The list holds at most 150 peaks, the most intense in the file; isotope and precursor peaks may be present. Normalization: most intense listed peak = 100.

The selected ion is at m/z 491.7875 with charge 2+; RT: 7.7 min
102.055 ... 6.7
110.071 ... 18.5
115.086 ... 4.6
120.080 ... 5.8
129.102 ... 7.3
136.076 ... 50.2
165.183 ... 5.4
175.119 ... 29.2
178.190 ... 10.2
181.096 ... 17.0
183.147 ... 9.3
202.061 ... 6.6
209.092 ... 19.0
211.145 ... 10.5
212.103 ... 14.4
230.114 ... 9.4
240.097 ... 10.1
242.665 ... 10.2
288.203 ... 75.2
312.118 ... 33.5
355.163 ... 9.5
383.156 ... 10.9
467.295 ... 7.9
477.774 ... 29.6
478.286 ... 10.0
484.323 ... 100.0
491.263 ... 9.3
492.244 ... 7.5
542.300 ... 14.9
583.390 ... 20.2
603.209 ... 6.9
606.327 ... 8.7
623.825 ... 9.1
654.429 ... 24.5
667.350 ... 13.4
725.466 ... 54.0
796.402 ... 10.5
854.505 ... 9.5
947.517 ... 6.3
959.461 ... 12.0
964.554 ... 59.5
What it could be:
1. QEAAVPLVR (firm)
Chemical formula: C43H75N13O13; Monoisotopic mass: 981.5607 Da; Matched intensity: 44%; Residues whose order the peaks leave open: P6-V8
Assignments:
imm(E) 102.06
y1 175.12
internal PL-CO 183.15
internal PL 211.15
a2 230.11
b2-H2O 240.10
y4++ 242.67
b3-NH3 312.12
b4-NH3 383.16
y4-NH3 467.30
y4 484.32
y5 583.39
y6 654.43
y7 725.47
y8 854.51

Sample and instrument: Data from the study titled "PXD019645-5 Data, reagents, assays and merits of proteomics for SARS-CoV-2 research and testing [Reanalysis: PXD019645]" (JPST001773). The digesting enzyme was trypsin. Run on Orbitrap Fusion Lumos.